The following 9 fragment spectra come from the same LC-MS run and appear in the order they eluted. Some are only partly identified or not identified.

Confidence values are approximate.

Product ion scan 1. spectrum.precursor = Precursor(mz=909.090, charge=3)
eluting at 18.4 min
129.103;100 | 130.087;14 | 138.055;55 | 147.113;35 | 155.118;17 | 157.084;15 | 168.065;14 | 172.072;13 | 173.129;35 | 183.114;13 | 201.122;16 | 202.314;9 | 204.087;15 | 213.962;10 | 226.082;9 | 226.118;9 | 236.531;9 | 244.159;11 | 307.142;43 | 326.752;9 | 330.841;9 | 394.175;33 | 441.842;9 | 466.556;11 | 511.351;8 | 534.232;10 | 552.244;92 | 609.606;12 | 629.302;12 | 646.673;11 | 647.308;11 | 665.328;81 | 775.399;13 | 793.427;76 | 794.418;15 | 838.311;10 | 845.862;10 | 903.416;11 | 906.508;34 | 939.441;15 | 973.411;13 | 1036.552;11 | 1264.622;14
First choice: LSSGNEEN[Deamidated]KKEEDNDEIKIGTSC[Carbamidomethyl]K
Est. probability: 40%
Other possibilities: LSSGN[Deamidated]EENKKEEDNDEIKIGTSC[Carbamidomethyl]K, 35%; LSSGNEENKKEEDNDEIKIGTSC[Carbamidomethyl]K picked at isotope +1, 10%
From protein: Cysteine and histidine-rich domain-containing protein 1 (CHORDC1, Q9UHD1) | Organism: Homo sapiens | Neutral mass: 2724.248 Da
Ions assigned for the first candidate: 129.103 [y1-H2O], 130.087 [y1-NH3], 147.113 [y1], 172.072 [internal-GN], 173.129 [a2], 183.114 [b2-H2O], 201.122 [b2], 307.142 [y2], 394.175 [y3], 534.232 [y5-H2O], 552.244 [y5], 665.328 [y6], 793.427 [y7], 845.862 [b15^2], 903.416 [parent-NH3^3], 906.508 [y8], 1264.622 [y11]

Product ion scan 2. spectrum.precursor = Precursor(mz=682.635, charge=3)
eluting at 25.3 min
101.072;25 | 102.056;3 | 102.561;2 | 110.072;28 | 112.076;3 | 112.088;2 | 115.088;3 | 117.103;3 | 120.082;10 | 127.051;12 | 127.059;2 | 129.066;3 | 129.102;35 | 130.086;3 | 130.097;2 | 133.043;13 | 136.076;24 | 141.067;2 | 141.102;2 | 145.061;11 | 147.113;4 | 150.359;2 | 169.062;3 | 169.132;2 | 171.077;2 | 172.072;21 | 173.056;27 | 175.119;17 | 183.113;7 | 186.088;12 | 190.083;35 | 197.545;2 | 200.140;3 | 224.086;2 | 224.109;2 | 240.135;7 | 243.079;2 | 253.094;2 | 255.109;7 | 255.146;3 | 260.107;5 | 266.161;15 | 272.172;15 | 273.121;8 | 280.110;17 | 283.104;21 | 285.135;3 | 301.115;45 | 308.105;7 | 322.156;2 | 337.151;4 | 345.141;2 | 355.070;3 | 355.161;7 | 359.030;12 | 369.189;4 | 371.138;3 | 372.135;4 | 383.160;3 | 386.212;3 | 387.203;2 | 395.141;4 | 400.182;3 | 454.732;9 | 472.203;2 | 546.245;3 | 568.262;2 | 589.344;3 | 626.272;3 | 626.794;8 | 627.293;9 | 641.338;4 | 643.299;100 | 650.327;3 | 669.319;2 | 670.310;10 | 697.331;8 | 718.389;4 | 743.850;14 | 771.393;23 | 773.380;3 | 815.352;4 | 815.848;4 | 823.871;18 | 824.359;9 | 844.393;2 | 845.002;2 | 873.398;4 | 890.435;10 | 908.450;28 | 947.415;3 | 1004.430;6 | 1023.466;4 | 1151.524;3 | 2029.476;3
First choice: N[Deamidated]GQVC[Carbamidomethyl]FSTQDHKPC[Carbamidomethyl]NPR
Est. probability: 90%
Other possibilities: NGQ[Deamidated]VC[Carbamidomethyl]FSTQDHKPC[Carbamidomethyl]NPR, 10%
Too few site-determining ions to place the modification firmly.
Mods: deamidation on N1, carbamidomethylation on C5 and carbamidomethylation on C14 | Chemical formula: C83H128N28O29S2 | Theoretical neutral mass: 2044.8843 Da | Explained intensity: 65% | From protein: Protein phosphatase 1B (PPM1B, O75688) | Organism: Homo sapiens | Neutral mass: 2044.883 Da | Order taken from the database: N1-G2
Ions assigned for the first candidate: 101.072 [Q immonium], 110.072 [H immonium], 112.088 [R-NH3 immonium], 120.082 [F immonium], 133.043 [C(cam) immonium], 145.061 [a2], 173.056 [b2], 175.119 [y1], 186.088 [internal-GQ], 253.094 [internal-DH], 255.146 [y2-NH3], 260.107 [internal-VC[Carbamidomethyl]], 266.161 [internal-HK], 272.172 [y2], 273.121 [a3], 280.110 [internal-C[Carbamidomethyl]F-CO], 283.104 [b3-H2O], 301.115 [b3], 308.105 [internal-C[Carbamidomethyl]F], 322.156 [y5^2], 345.141 [internal-TQD], 369.189 [y3-NH3], 372.135 [internal-PC[Carbamidomethyl]N], 383.160 [b4-NH3], 386.212 [y3], 395.141 [internal-C[Carbamidomethyl]FS], 400.182 [b4], 454.732 [y7^2], 546.245 [y4], 626.272 [y5-NH3], 626.794 [y10^2], 627.293 [y10^2 13C], 643.299 [y5], 670.310 [y11^2], 743.850 [y12^2], 771.393 [y6], 815.352 [y13-NH3^2], 815.848 [y13-NH3^2 13C], 823.871 [y13^2], 873.398 [y14^2], 908.450 [y7], 1023.466 [y8], 1151.524 [y9]

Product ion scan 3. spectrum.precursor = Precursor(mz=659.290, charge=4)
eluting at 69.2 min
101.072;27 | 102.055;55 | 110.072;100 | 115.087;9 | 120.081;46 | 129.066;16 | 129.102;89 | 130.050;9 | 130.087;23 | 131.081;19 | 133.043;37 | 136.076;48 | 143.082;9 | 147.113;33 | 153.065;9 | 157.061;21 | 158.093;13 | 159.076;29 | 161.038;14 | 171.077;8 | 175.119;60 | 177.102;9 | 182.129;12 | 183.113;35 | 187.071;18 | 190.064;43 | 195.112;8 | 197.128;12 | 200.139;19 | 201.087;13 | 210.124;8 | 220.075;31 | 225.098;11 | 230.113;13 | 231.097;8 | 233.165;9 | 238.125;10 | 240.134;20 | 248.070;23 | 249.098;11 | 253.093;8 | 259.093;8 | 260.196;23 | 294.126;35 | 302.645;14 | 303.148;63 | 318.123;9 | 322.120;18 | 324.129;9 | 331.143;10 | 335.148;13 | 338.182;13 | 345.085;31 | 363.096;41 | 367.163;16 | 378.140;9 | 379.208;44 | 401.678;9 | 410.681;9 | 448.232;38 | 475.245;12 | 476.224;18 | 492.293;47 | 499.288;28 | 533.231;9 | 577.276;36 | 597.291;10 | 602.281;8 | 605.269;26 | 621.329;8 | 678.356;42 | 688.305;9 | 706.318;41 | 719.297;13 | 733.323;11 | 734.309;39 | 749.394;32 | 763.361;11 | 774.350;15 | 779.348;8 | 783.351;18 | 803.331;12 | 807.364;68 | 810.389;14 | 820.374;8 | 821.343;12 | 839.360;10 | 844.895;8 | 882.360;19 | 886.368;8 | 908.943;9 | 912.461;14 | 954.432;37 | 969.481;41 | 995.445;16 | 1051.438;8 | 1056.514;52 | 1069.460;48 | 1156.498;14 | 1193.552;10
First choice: QVQHEESTEGEADHSGYAGELGFR picked at isotope +1
Est. probability: 75%
Other possibilities: QVQ[Deamidated]HEESTEGEADHSGYAGELGFR, 10%; Q[Deamidated]VQHEESTEGEADHSGYAGELGFR, 5%
From protein: Ubiquitin recognition factor in ER-associated degradation protein 1 (UFD1, Q92890) | Organism: Homo sapiens | Neutral mass: 2633.131 Da (M+1 peak)
Ions assigned for the first candidate: 101.072 [a1], 102.055 [E immonium], 110.072 [H immonium], 120.081 [F immonium], 136.076 [Y immonium], 158.093 [y1-NH3], 175.119 [y1], 200.139 [a2], 210.124 [b2-H2O], 238.125 [b4-H2O^2], 302.645 [b5-H2O^2], 303.148 [b5-H2O^2 13C], 324.129 [internal-ADH], 338.182 [b3-H2O], 367.163 [b6-H2O^2], 379.208 [y3], 410.681 [b7-H2O^2], 475.245 [b4-H2O], 476.224 [b4-NH3], 492.293 [y4], 597.291 [y11^2], 605.269 [b5-NH3], 621.329 [y5], 678.356 [y6], 733.323 [b6-H2O], 734.309 [b6-NH3], 749.394 [y7], 774.350 [y15-H2O^2], 783.351 [y15^2], 820.374 [b7-H2O], 821.343 [b7-NH3], 839.360 [y16-NH3^2], 912.461 [y8], 969.481 [y9], 1051.438 [b9-NH3], 1056.514 [y10], 1156.498 [b22^2], 1193.552 [y11]

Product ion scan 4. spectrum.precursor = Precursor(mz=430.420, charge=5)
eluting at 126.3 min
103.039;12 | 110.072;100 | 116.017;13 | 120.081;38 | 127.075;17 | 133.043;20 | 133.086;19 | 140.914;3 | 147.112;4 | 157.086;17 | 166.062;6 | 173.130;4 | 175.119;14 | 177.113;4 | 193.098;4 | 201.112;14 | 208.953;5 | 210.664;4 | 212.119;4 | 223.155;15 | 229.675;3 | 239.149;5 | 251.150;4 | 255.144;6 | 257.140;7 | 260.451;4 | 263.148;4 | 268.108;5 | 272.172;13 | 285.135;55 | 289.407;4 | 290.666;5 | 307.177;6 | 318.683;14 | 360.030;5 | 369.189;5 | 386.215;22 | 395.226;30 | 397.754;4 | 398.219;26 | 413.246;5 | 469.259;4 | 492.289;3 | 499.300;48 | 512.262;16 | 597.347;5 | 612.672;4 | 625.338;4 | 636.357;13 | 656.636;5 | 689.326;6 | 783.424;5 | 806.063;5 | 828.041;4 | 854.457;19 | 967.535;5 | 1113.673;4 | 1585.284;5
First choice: FHINLC[Carbamidomethyl]SGNHIAFHLNPR picked at isotope +1
Est. probability: 85%
Other possibilities: none close
Mods: carbamidomethylation on C6 | Chemical formula: C96H143N31O24S | Theoretical neutral mass: 2146.0643 Da | Explained intensity: 63% | From protein: Galectin-9 (LGALS9, O00182) | Organism: Homo sapiens | Neutral mass: 2147.064 Da (M+1 peak) | Order taken from the database: F1-H2, L5-I11
Ions assigned: 110.072 [H immonium], 120.081 [F immonium], 133.043 [C(cam) immonium], 175.119 [y1], 223.155 [internal-HI-CO], 251.150 [internal-HI], 255.144 [y2-NH3], 257.140 [a2], 272.172 [y2], 285.135 [b2], 318.683 [y5^2], 369.189 [y3-NH3], 386.215 [y3], 398.219 [b3], 469.259 [internal-HIAF], 499.300 [y4], 512.262 [b4], 636.357 [y5], 783.424 [y6], 854.457 [y7]

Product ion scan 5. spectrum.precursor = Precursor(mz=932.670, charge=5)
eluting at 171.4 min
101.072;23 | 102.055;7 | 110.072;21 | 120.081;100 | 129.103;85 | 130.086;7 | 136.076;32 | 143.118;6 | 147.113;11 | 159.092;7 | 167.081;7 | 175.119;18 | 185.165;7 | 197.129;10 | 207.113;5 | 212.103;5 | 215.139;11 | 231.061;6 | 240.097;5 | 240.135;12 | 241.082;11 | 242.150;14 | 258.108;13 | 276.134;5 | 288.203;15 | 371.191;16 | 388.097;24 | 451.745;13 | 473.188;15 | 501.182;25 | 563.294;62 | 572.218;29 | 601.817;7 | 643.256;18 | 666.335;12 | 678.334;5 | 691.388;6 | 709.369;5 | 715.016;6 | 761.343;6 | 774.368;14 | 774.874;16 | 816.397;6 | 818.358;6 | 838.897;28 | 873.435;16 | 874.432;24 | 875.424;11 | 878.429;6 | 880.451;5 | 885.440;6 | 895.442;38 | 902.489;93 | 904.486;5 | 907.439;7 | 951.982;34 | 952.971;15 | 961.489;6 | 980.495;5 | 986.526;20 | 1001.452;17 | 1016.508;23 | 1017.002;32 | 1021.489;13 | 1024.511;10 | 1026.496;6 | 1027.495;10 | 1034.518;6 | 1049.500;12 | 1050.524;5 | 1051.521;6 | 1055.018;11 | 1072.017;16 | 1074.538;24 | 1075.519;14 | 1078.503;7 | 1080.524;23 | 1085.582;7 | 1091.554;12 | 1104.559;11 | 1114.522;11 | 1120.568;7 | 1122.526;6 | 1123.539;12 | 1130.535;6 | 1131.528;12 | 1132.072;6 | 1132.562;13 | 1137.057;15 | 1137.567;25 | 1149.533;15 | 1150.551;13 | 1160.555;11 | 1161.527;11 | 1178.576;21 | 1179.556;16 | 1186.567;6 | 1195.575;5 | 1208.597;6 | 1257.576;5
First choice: [Carbamyl]-M[Oxidation]LQEKQELNEPPKQSTSFLVLQEILESEEKGDPNKPSGFR
Est. probability: 90%
Other possibilities: none close
Mods: carbamylation on the N-terminus and oxidation on M1 | Chemical formula: C202H324N54O70S | Theoretical neutral mass: 4658.3174 Da | Explained intensity: 43% | From protein: PDZ and LIM domain protein 1 (PDLIM1, O00151) | Organism: Homo sapiens | Neutral mass: 4658.314 Da | Order taken from the database: M1-V20, S27-E28, G31-D32, P33-N34, P36-F39
Ions assigned: 101.072 [Q immonium], 102.055 [E immonium], 120.081 [F immonium], 175.119 [y1], 240.135 [b2-CH4SO], 276.134 [a2], 371.191 [internal-LQE], 451.745 [y8^2], 563.294 [y5], 601.817 [y11^2], 666.335 [y12^2], 691.388 [y6], 774.368 [y14^2], 774.874 [y14^2 13C], 838.897 [y15^2], 895.442 [y16^2], 902.489 [y8], 951.982 [y17^2], 1016.508 [y18^2], 1017.002 [y18^2 13C], 1072.017 [y19-NH3^2], 1074.538 [y10], 1080.524 [y19^2], 1137.057 [y20^2], 1137.567 [y20^2 13C]

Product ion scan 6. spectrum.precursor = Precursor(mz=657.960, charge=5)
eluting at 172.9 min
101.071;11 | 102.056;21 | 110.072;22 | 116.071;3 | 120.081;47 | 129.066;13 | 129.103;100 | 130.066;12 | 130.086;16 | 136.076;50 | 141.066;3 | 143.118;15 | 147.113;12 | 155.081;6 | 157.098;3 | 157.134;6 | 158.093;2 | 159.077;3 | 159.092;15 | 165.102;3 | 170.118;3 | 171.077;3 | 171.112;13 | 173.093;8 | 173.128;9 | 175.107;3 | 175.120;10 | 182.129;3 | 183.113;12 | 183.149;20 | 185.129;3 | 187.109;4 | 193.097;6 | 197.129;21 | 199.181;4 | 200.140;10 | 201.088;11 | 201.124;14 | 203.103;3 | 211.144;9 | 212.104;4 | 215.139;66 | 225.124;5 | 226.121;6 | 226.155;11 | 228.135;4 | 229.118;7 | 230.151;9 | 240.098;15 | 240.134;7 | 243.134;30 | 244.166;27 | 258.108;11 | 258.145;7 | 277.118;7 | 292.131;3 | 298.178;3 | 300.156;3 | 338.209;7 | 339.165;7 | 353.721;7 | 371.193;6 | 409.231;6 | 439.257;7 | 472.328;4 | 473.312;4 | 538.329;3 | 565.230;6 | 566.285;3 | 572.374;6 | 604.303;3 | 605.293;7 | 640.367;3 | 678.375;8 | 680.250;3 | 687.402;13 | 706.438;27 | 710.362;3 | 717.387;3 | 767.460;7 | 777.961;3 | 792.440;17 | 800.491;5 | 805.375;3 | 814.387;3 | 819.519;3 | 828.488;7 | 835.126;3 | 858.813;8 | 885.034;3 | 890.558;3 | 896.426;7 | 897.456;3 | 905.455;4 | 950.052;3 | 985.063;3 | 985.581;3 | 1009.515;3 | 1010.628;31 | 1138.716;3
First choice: ELLEQ[Deamidated]VAEFEKAEITSSNKKPILDVTKPK
Est. probability: 75%
Other possibilities: ELLEQVAEFEKAEITSSNKKPILDVTKPK picked at isotope +1, 10%
Deamidation and a 13C precursor both add about 1 Da.
From protein: Leucine zipper transcription factor-like protein 1 (LZTFL1, Q9NQ48) | Organism: Homo sapiens | Neutral mass: 3284.764 Da
Ions assigned for the first candidate: 102.056 [a1], 120.081 [F immonium], 129.103 [y1-H2O], 130.086 [y1-NH3], 147.113 [y1], 215.139 [a2], 225.124 [b2-H2O], 226.155 [y2-H2O], 243.134 [b2], 244.166 [y2], 300.156 [internal-Q[Deamidated]VA], 338.209 [b3-H2O], 439.257 [internal-PILD], 473.312 [y4], 572.374 [y5], 687.402 [y6], 777.961 [y14^2], 800.491 [y7], 828.488 [y15^2], 885.034 [y16^2], 896.426 [b8-NH3], 985.063 [y18^2], 1010.628 [y9], 1138.716 [y10]

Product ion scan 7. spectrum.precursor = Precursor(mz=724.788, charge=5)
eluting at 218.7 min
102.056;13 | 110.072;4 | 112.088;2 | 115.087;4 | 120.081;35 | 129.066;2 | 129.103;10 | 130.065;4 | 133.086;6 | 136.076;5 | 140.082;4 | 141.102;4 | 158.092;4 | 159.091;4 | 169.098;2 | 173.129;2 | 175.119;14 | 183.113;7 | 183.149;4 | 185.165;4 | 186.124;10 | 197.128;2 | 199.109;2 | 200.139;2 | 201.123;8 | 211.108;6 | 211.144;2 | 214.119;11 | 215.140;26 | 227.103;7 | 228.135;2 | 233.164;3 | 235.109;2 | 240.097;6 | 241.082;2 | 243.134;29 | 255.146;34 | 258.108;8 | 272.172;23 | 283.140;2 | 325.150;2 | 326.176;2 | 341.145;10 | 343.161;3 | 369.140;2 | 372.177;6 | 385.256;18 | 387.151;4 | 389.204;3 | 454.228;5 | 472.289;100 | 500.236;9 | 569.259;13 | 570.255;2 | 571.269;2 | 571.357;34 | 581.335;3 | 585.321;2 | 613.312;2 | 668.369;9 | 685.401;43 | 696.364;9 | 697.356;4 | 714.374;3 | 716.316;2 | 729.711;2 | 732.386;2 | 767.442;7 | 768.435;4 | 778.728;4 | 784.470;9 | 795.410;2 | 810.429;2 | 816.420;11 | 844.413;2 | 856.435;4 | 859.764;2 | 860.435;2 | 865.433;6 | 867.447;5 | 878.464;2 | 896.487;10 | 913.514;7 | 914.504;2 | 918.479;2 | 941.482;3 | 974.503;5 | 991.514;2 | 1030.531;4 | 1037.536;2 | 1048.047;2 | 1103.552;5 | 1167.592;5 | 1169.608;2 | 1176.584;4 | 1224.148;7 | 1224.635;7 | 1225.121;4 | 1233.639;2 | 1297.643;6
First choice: IEEQLTLEKLHEWTKPENLDFIEVNVSLPR
Est. probability: 99%
Other possibilities: none close
Mods: none | Chemical formula: C164H259N41O51 | Theoretical neutral mass: 3618.8934 Da | Explained intensity: 76% | From protein: Leukocyte elastase inhibitor (SERPINB1, P30740) | Organism: Homo sapiens | Neutral mass: 3618.904 Da | Order taken from the database: L5-T6, L7-E12, W13-D20, F21-I22
Ions assigned: 102.056 [E immonium], 110.072 [H immonium], 112.088 [R-NH3 immonium], 120.081 [F immonium], 158.092 [y1-NH3], 159.091 [W immonium], 173.129 [internal-SL-CO], 175.119 [y1], 183.113 [internal-SL-H2O], 183.149 [internal-LP-CO], 186.124 [internal-VN-CO], 199.109 [internal-PE-CO], 201.123 [internal-SL], 211.144 [internal-LP], 214.119 [internal-VN], 215.140 [a2], 227.103 [internal-PE], 228.135 [y4-NH3^2], 240.097 [internal-EQ-H2O], 243.134 [b2], 255.146 [y2-NH3], 258.108 [internal-EQ], 272.172 [y2], 341.145 [internal-PEN], 343.161 [internal-NLD], 369.140 [internal-EEQ-H2O], 372.177 [b3], 385.256 [y3], 387.151 [internal-EEQ], 454.228 [internal-PENL], 472.289 [y4], 500.236 [b4], 569.259 [internal-PENLD], 571.357 [y5], 668.369 [y6-NH3], 685.401 [y6], 696.364 [b6-H2O], 714.374 [b6], 732.386 [b12^2], 767.442 [y7-NH3], 784.470 [y7], 810.429 [b7-NH3], 816.420 [b20^3], 867.447 [b14-NH3^2], 896.487 [y8-NH3], 913.514 [y8], 1169.608 [y29^3]

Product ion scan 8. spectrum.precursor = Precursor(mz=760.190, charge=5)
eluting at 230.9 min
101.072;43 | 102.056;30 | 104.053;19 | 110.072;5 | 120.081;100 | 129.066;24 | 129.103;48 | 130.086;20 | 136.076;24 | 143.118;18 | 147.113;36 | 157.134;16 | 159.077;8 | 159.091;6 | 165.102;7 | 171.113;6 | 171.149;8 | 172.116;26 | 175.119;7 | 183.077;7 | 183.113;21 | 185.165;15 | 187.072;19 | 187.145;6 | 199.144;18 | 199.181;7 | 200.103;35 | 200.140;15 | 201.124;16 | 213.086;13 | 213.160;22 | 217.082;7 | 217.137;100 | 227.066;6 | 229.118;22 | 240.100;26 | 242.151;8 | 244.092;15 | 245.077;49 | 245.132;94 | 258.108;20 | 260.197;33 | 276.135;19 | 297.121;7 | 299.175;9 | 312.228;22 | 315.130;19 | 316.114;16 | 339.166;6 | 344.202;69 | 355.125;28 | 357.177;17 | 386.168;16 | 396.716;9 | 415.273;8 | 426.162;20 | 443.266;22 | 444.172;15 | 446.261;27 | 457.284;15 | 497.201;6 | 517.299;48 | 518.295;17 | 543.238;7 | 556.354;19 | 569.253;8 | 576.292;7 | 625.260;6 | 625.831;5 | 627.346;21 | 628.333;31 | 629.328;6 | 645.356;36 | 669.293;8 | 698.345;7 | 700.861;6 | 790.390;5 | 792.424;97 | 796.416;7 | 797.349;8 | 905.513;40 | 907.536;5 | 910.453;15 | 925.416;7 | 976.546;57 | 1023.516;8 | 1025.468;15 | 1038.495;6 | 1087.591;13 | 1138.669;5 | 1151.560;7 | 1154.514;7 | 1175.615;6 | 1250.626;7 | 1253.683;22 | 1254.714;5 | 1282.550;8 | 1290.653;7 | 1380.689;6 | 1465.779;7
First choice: MLVVLLQANRDPDAGIDEAQVEQDAQALFQAGELK picked at isotope +1
Est. probability: 80%
Other possibilities: none close
Neutral mass: 3795.914 Da (M+1 peak)
Ions assigned: 101.072 [Q immonium], 102.056 [E immonium], 104.053 [M immonium], 120.081 [F immonium], 129.066 [internal-AG], 129.103 [y1-H2O], 130.086 [y1-NH3], 143.118 [internal-GI-CO], 147.113 [y1], 159.077 [internal-DA-CO], 171.113 [internal-GI], 171.149 [internal-VV-CO], 185.165 [internal-LV-CO], 187.072 [internal-DA], 199.144 [internal-VV], 200.103 [internal-QA], 201.124 [internal-ID-CO], 213.086 [internal-DP], 213.160 [internal-LV], 217.082 [internal-DE-CO], 217.137 [a2], 227.066 [internal-DE-H2O], 229.118 [internal-ID], 240.100 [internal-EQ-H2O], 242.151 [internal-LQ], 244.092 [internal-QD], 245.077 [internal-DE], 245.132 [b2], 258.108 [internal-EQ], 260.197 [y2], 276.135 [internal-FQ], 312.228 [internal-LVV], 315.130 [internal-QDA], 316.114 [internal-DEA], 339.166 [internal-QVE-H2O], 344.202 [b3], 357.177 [internal-QVE], 386.168 [internal-DAQA], 396.716 [y7^2], 415.273 [a4], 443.266 [b4], 444.172 [internal-DEAQ], 446.261 [y4], 517.299 [y5], 556.354 [b5], 569.253 [internal-PDAGID], 627.346 [b11^2], 628.333 [y6-NH3], 645.356 [y6], 700.861 [y13-H2O^2], 792.424 [y7], 905.513 [y8], 976.546 [y9], 1087.591 [y10-NH3], 1138.669 [b10], 1151.560 [y32^3], 1253.683 [b11], 1290.653 [y12], 1465.779 [b13]

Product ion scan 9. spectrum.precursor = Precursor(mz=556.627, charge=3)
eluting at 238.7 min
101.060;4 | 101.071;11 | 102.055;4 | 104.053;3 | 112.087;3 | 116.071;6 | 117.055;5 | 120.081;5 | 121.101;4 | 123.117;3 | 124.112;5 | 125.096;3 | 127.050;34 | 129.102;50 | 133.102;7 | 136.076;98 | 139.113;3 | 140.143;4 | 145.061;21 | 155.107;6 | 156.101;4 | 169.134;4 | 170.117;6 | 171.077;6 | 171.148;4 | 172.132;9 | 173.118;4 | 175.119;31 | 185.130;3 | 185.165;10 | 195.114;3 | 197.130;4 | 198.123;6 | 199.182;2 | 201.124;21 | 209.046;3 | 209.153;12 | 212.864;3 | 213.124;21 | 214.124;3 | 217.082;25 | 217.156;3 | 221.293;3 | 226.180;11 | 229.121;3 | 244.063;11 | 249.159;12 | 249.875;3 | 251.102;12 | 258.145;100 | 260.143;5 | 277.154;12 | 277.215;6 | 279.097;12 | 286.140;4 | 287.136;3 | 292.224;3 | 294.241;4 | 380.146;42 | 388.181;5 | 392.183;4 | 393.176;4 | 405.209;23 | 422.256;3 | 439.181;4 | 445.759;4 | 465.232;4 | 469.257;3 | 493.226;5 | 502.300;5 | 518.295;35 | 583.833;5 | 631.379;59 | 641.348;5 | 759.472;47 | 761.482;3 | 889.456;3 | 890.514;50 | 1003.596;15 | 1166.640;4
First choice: [Carbamyl]-ELTDYLMKILTER
Est. probability: 99%
Other possibilities: none close
Mods: carbamylation on the N-terminus | Chemical formula: C73H122N18O24S | Theoretical neutral mass: 1666.8600 Da | Explained intensity: 65% | Neutral mass: 1666.859 Da | Order taken from the database: E1-L2, T11-E12
Ions assigned: 102.055 [E immonium], 104.053 [M immonium], 112.087 [R-NH3 immonium], 136.076 [Y immonium], 145.061 [a1], 175.119 [y1], 217.082 [internal-TD], 249.159 [internal-YL-CO], 251.102 [internal-DY-CO], 258.145 [a2], 260.143 [internal-MK], 277.154 [internal-YL], 279.097 [internal-DY], 286.140 [b2], 287.136 [y2-NH3], 380.146 [internal-TDY], 388.181 [y3-NH3], 392.183 [internal-DYL], 405.209 [y3], 445.759 [y7^2], 493.226 [internal-LTDY], 502.300 [y8^2], 518.295 [y4], 583.833 [y9^2], 631.379 [y5], 641.348 [y10^2], 759.472 [y6], 890.514 [y7], 1003.596 [y8]

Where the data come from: Sample organism: Homo sapiens. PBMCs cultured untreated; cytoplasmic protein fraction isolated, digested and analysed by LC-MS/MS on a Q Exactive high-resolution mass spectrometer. The sample: material: peripheral blood mononuclear cells; treatment: untreated control; extract: cytoplasmic proteins; method: LC-MS/MS, Q Exactive. Enzyme: trypsin. Fragmentation method: HCD.